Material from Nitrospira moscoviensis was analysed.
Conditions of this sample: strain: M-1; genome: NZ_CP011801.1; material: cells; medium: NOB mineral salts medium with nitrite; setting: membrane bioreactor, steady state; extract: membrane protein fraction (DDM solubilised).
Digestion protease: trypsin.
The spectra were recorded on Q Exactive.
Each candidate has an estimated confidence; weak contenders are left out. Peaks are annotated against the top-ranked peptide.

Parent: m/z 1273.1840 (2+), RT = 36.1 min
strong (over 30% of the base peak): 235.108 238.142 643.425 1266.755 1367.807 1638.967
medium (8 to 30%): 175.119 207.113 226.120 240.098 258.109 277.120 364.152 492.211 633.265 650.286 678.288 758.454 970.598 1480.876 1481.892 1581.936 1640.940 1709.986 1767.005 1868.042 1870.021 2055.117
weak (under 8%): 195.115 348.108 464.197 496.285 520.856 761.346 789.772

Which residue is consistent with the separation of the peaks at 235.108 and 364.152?
For a gap of 129.044, the match is glutamate (E), with residue mass 129.043.

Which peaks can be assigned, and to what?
[(175.119, "y1"), (643.425, "y6"), (758.454, "y7"), (970.598, "y9"), (1266.755, "y12"), (1367.807, "y13"), (1480.876, "y14"), (1581.936, "y15"), (1638.967, "y16"), (1709.986, "y17"), (1767.005, "y18"), (1868.042, "y19"), (235.108, "b2"), (364.152, "b3"), (492.211, "b4"), (678.288, "b5"), (207.113, "a2"), (226.120, "internal PQ"), (240.098, "internal EQ-H2O"), (258.109, "internal EQ"), (277.120, "internal FE"), (1481.892, "y14 M+1")]

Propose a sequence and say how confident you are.
SFEQWTGAGTITPQALVDAGLVKR
Est. probability: 99%